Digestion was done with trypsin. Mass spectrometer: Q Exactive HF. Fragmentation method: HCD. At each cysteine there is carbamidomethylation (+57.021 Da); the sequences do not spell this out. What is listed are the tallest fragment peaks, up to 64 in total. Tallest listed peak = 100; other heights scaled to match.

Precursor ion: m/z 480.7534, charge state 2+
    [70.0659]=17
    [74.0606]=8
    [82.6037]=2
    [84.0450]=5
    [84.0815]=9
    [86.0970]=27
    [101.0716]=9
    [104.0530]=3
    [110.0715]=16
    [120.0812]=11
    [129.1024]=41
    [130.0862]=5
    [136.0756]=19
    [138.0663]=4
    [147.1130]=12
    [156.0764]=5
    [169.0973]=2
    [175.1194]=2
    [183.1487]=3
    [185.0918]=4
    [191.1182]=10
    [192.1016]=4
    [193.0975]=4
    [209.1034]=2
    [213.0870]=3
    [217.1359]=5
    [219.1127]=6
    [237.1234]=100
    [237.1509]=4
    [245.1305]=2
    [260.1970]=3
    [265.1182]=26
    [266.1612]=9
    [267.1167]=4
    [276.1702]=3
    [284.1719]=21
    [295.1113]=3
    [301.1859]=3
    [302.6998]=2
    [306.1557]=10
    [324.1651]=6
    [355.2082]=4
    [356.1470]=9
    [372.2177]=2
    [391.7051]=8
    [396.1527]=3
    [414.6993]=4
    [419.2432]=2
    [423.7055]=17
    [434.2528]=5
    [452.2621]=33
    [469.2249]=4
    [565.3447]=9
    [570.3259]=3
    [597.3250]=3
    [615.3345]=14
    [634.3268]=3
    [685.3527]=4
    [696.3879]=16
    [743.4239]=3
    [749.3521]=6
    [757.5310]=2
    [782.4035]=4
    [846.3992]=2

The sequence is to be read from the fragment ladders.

The neutral mass is 959.492 Da for the 2+ precursor at m/z 480.7534.

The y-ion series, read from the C-terminus, with a start of 19.018 (water plus a proton):
y1 147.1130: +128.0952 = K
y2 284.1719: +137.0589 = H
y3 355.2082: +71.0363 = A
y4 452.2621: +97.0539 = P
y5 565.3447: +113.0826 = L/I
y6 696.3879: +131.0432 = M
Beyond the last y ion, up to the whole peptide (MH+): 264.11 = a gap that could be T + Y

Combined: <264.11>MLPAHK. These steps give only the mass of each gap. Mass does not tell L from I, so L stands for either.

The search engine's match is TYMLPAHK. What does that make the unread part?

264.11 Da is TY, whose residues add up to 264.111.
The peptide's calculated mass is 959.490 Da.

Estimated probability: 99%
Ion assignments: 237.1234 (a_2) | 129.1024 (y_1-18) | 452.2621 (y_4) | 86.0970 (imm(L/I)) | 265.1182 (b_2) | 284.1719 (y_2) | 136.0756 (imm(Y)) | 70.0659 (imm(P)) | 110.0715 (imm(H)) | 696.3879 (y_6) | 147.1130 (y_1) | 306.1557 (int. PAH) | 84.0815 (imm(K-17)) | 266.1612 (y_2-18) | 565.3447 (y_5) | 74.0606 (a_1) | 130.0862 (y_1-17) | 217.1359 (int. ML-28) | 434.2528 (y_4-18) | 355.2082 (y_3) | 267.1167 (int. YM-28) | 295.1113 (int. YM) | 104.0530 (imm(M)) | 169.0973 (int. PA) | 245.1305 (int. ML) | 209.1034 (int. AH) | 419.2432 (int. LPAH)